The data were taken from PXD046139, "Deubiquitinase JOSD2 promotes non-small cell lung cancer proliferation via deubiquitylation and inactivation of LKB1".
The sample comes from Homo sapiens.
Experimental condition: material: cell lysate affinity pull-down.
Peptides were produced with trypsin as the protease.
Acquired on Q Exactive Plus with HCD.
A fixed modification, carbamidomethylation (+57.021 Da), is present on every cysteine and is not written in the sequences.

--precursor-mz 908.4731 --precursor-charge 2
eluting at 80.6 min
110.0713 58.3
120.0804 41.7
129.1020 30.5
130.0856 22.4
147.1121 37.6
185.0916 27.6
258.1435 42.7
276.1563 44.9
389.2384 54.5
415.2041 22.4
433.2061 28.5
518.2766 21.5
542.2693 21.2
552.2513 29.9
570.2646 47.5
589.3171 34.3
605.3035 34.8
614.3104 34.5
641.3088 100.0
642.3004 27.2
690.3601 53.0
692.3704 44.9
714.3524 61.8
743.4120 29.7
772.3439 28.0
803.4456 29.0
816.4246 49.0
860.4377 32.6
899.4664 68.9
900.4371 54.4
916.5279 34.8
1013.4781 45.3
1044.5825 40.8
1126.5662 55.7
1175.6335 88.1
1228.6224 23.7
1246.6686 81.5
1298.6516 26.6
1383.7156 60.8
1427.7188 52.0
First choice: PSFTHAMQLLTAEIEK
Confidence: 99%
Theoretical neutral mass: 1814.9237 Da
Mass error: +4.4 ppm
Species: Homo sapiens
Observed mass: 1814.932 Da
Specificity: one end was not made by the enzyme
Explained peaks: 110.0713 H immonium | 120.0804 F immonium | 129.1020 y(1)-H2O | 130.0856 y(1)-NH3 | 147.1121 y(1) | 185.0916 b(2) | 258.1435 y(2)-H2O | 276.1563 y(2) | 389.2384 y(3) | 433.2061 b(4) | 518.2766 y(4) | 542.2693 a(5) | 552.2513 b(5)-H2O | 570.2646 b(5) | 589.3171 y(5) | 605.3035 b(11)-H2O^2 | 614.3104 b(11)^2 | 641.3088 b(6) | 690.3601 y(6) | 692.3704 y(12)^2 | 714.3524 b(13)^2 | 772.3439 b(7) | 803.4456 y(7) | 816.4246 y(14)^2 | 899.4664 parent-H2O^2 | 916.5279 y(8) | 1013.4781 b(9) | 1044.5825 y(9) | 1126.5662 b(10) | 1175.6335 y(10) | 1246.6686 y(11) | 1298.6516 b(12) | 1383.7156 y(12)